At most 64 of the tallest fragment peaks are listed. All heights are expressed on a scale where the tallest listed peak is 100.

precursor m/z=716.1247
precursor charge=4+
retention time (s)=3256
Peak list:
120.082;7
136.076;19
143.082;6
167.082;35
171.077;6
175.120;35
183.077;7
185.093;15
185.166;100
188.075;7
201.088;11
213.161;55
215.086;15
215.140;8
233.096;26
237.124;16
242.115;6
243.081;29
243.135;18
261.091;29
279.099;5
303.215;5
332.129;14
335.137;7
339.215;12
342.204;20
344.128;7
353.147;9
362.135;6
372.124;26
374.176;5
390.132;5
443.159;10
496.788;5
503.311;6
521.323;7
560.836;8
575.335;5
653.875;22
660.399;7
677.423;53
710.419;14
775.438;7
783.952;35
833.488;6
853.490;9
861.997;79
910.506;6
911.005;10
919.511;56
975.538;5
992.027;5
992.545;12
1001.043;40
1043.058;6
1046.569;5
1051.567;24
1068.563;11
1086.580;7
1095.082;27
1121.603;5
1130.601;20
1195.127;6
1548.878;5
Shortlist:
1. VLEMEASTYDGVFIWKISDFARKR (prob. 99%)
PTMs: none
Molecular formula: C131H201N33O37S
Calculated monoisotopic mass: 2860.4582 Da
Mass error: +4.0 ppm
Intensity explained: 83%
Backbone bonds with an ion: 18 of 23
Protein: TNF receptor-associated factor 2 (TRAF2, Q12933)
Organism: Homo sapiens
Neutral mass: 2860.470 Da
Peak labels:
- 175.120: y1
- 303.215: y2
- 677.423: y5
- 339.215: y5 2+
- 496.788: y8 2+
- 560.836: y9 2+
- 653.875: y10 2+
- 710.419: y11 2+
- 783.952: y12 2+
- 833.488: y13 2+
- 861.997: y14 2+
- 919.511: y15 2+
- 1001.043: y16 2+
- 1051.567: y17 2+
- 1095.082: y18 2+
- 1130.601: y19 2+
- 1195.127: y20 2+
- 213.161: b2
- 342.204: b3
- 660.399: y5-NH3
- 975.538: y8-NH3
- 1548.878: y12-H2O
- 775.438: y12-NH3 2+
- 853.490: y14-NH3 2+
- 910.506: y15-H2O 2+
- 911.005: y15-NH3 2+
- 1043.058: y17-NH3 2+
- 1121.603: y19-H2O 2+
- 185.166: a2
- 183.077: int. EA-H2O
- 201.088: int. EA
- 215.140: int. LE-CO
- 233.096: int. EM-CO
- 243.081: int. EM-H2O
- 243.135: int. LE
- 261.091: int. EM
- 279.099: int. YD
- 332.129: int. MEA
- 372.124: int. EME-H2O
- 374.176: int. LEM
- 390.132: int. EME
- 503.311: int. FARK
- 575.335: int. FIWK
- 120.082: imm(F)
- 136.076: imm(Y)

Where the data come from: The origin of the sample is Homo sapiens. Protease: trypsin. Frag. method: HCD.